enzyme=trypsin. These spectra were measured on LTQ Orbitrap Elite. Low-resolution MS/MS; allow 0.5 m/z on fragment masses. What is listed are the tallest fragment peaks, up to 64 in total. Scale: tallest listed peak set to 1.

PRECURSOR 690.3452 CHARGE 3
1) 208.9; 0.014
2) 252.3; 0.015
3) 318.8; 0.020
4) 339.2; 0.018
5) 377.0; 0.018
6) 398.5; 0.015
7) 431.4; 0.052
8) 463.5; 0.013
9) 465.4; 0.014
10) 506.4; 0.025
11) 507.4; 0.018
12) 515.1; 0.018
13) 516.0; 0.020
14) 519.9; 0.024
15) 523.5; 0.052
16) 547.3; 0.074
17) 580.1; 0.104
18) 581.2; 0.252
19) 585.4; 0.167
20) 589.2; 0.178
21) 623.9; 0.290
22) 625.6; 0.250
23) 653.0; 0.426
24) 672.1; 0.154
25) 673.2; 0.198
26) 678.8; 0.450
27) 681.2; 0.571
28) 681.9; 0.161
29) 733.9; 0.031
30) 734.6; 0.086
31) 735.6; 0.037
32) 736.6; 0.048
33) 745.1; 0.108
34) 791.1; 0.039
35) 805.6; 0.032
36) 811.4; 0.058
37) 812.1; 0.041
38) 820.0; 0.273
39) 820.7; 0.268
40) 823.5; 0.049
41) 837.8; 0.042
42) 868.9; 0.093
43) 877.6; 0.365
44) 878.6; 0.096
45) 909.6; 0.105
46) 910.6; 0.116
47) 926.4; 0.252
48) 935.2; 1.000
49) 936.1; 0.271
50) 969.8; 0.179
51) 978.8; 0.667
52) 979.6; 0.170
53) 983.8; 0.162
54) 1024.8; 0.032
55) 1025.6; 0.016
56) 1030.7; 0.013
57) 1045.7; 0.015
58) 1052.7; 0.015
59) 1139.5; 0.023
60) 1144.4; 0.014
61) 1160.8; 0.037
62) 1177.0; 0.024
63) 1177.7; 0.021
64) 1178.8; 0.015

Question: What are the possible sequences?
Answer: LSDDGNVAHK(+8)NSELGQGSPK(+8)
Estimated confidence: confident, 99%

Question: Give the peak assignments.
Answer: y8 at 823.5; y9 +S at 910.6; y10 +N at 1024.8; y11 +K(+8) at 1160.8; y14^2 +VAH at 734.6; y16^2 +GN at 820.0; y16^3 at 547.3; y17^2 +D at 877.6; y18^2 +D at 935.2; y19^2 +S at 978.8; y19^3 at 653.0; b4 at 431.4; b10^2 at 523.5; b14^2 at 745.1; b16^2 +GQ at 837.8; y5-H2O at 506.4; y8-H2O at 805.6; y19-H2O^2 at 969.8; y11^2 or y6 at 581.2; y17^3 or b6-NH3 at 585.4; b12^2 or y18^3 at 623.9; b9 or b18^2 at 909.6; y10 iso1 at 1025.6